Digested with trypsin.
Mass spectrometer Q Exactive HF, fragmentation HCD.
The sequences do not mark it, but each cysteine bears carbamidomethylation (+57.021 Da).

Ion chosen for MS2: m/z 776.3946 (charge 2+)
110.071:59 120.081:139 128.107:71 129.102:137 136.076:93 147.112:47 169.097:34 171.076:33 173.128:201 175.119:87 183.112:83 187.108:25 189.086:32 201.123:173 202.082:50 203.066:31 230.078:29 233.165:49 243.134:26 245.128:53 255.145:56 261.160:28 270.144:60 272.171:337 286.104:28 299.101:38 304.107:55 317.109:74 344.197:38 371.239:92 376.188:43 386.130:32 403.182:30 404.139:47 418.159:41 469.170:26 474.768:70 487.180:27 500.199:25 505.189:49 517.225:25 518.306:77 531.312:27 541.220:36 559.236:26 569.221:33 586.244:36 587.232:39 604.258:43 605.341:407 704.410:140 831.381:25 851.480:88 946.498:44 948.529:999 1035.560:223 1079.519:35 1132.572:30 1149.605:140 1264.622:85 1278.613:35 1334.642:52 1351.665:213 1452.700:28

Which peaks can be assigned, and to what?
120.081 [imm(F)], 169.097 [internal-VS-H2O], 171.076 [internal-TS-H2O], 173.128 [a2], 175.119 [y1], 183.112 [b2-H2O], 187.108 [internal-VS], 189.086 [internal-TS], 201.123 [b2], 202.082 [internal-NS], 203.066 [internal-SD], 230.078 [internal-DN], 245.128 [internal-PF], 255.145 [y2-NH3], 270.144 [b3-H2O], 272.171 [y2], 299.101 [internal-SDN-H2O], 317.109 [internal-SDN], 344.197 [internal-PFV], 371.239 [y3], 403.182 [b4], 404.139 [internal-SDNS], 418.159 [internal-TSDN], 474.768 [y8++], 500.199 [b5-NH3], 517.225 [b5], 518.306 [y4], 586.244 [b6-H2O], 587.232 [b6-NH3], 604.258 [b6], 605.341 [y5], 704.410 [y6], 851.480 [y7], 948.529 [y8], 1035.560 [y9], 1132.572 [y10-NH3], 1149.605 [y10], 1264.622 [y11], 1334.642 [y12-NH3], 1351.665 [y12], 1452.700 [y13]

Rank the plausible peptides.
VTSDNSPFVSFVPR
Posterior probability: 99%